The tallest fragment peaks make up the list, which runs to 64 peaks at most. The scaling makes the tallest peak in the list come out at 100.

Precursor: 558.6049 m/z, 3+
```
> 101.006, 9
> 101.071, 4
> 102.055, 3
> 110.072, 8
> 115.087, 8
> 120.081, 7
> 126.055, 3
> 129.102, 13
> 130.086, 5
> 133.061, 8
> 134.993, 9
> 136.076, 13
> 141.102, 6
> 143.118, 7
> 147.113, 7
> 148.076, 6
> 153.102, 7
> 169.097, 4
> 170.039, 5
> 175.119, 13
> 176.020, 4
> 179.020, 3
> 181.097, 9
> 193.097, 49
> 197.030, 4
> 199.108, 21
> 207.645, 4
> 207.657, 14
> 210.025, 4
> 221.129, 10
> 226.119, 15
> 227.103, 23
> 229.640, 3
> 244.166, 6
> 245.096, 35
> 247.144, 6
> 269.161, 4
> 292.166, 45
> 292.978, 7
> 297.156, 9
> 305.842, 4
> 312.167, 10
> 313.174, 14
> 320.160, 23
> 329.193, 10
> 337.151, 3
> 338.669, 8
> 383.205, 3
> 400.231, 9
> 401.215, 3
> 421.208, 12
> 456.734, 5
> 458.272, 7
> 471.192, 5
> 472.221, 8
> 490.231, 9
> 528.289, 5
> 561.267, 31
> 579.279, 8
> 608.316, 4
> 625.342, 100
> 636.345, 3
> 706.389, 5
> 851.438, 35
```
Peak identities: y1 +R = 175.119, y3 +PG = 329.193, y4 +A = 400.231, y5 +Q = 528.289, y6 +P = 625.342, y6²⁺ = 313.174, y8 +PE = 851.438, b2 +[+57.0215]-YV = 320.160, b3 +T = 421.208, b5 +SA = 579.279, y3-NH3 = 312.167, y4-NH3 = 383.205, y6-NH3 = 608.316, b4-H2O = 490.231, b5-H2O = 561.267, a1 = 193.097, a2 = 292.166, AP-CO internal = 141.102, AP internal = 169.097, PE-CO internal = 199.108, PQ internal = 226.119, PE internal = 227.103, PM[+15.9949] internal = 245.096, PQA internal = 297.156, PM[+15.9949]PE internal = 471.192, immonium Q = 101.071, immonium E = 102.055, immonium Y = 136.076
Proposed peptide: [+57.0215]-YVTSAPM[+15.9949]PEPQAPGR, probability 65%
Observed mass: 1672.793 Da

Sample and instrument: The sample was sourced from Homo sapiens. The proteins had been digested by trypsin. The instrument was Orbitrap Eclipse, and the fragmentation method was HCD.